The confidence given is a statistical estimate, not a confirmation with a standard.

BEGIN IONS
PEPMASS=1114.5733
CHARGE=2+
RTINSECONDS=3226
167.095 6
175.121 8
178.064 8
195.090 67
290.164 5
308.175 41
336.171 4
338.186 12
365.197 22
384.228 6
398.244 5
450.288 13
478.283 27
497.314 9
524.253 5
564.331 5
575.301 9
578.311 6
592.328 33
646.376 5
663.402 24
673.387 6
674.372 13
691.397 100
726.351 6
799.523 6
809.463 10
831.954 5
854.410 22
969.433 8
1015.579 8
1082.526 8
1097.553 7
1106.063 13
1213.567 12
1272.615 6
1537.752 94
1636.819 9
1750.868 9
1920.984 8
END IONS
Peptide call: GHIGLNVPNIMLDQTTGEYR
ID confidence: 99%
Other candidates: none in contention
Elemental formula: C96H154N28O31S
Calculated monoisotopic mass: 2227.1056 Da
Error: +11.9 ppm
Explained intensity: 90%
Backbone bonds with an ion: 14 of 19
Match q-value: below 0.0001
Taxon: Leuconostoc gelidum
Residues the ladder does not order: G1-H2, P8-I10, G17-E18
Explained peaks: 691.397 = b7, 1537.752 = y13, 195.090 = b2, 308.175 = b3, 592.328 = b6, 478.283 = b5, 663.402 = a7, 365.197 = b4, 854.410 = y7, 674.372 = b7-NH3, 1106.063 = parent-NH3(2+), 450.288 = a5, 338.186 = y2, 1213.567 = y10, 1636.819 = y14, 1750.868 = y15, 575.301 = b6-NH3, 969.433 = y8, 1082.526 = y9, 1015.579 = b10, 1920.984 = y17, 175.121 = y1, 167.095 = a2, 384.228 = internal GLNV, 726.351 = y6, 673.387 = b7-H2O, 398.244 = internal IGLN, 524.253 = y4, 290.164 = b3-H2O, 564.331 = a6

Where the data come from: The sample: material: bacterial cells; medium: meat simulation medium; time: exponential growth phase. The proteins were cleaved with trypsin. Mass spectrometer Q Exactive HF-X, fragmentation HCD.